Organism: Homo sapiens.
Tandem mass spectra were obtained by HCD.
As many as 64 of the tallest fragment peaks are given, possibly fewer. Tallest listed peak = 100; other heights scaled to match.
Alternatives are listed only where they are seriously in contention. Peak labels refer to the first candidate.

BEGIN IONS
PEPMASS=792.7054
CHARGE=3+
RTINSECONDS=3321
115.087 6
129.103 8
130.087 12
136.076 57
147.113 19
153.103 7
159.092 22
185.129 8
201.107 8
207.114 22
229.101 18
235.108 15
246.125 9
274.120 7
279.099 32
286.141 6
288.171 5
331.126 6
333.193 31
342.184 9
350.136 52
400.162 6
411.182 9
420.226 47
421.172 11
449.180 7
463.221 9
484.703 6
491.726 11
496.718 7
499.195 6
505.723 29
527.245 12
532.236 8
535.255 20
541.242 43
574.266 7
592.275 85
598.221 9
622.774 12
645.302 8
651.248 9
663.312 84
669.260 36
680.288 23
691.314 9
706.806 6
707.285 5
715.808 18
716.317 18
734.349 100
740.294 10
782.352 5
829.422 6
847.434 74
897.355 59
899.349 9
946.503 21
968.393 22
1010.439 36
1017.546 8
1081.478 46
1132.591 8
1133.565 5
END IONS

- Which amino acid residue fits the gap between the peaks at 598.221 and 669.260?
  Gap of 71.039 observed, consistent with residue mass 71.037 for alanine (A).

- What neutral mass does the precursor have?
  The neutral mass is 2375.094 Da, from (m/z − 1.00728) × 3.

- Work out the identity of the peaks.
  734.349	y7
592.275	y5
663.312	y6
847.434	y8
897.355	b10
136.076	Y immonium
350.136	int AYD
420.226	y3
1081.478	b12
541.242	b12^2+
1010.439	b11
669.260	b8
279.099	int YD
333.193	y2
505.723	b11^2+
680.288	b14^2+
207.114	int AY-28
159.092	W immonium
946.503	y9
535.255	y4
147.113	y1
229.101	int PM
715.808	b15^2+
235.108	int AY
622.774	b13^2+
130.087	y1-17
421.172	int AYDA
691.314	int PMIAYD
463.221	int IAYD
598.221	b7
246.125	int SW-28
342.184	int PMI
651.248	b8-18
185.129	int IA
645.302	y6-18
129.103	y1-18
201.107	int PM-28
1017.546	y10
532.236	b12-18^2+
496.718	b11-18^2+
274.120	int SW
449.180	b10^2+
574.266	y5-18
829.422	y8-18
706.806	b15-18^2+
286.141	int DAV
331.126	int AGDS

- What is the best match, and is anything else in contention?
  GGSSGHDAPMIAYDAVLAAGDSWK (99%)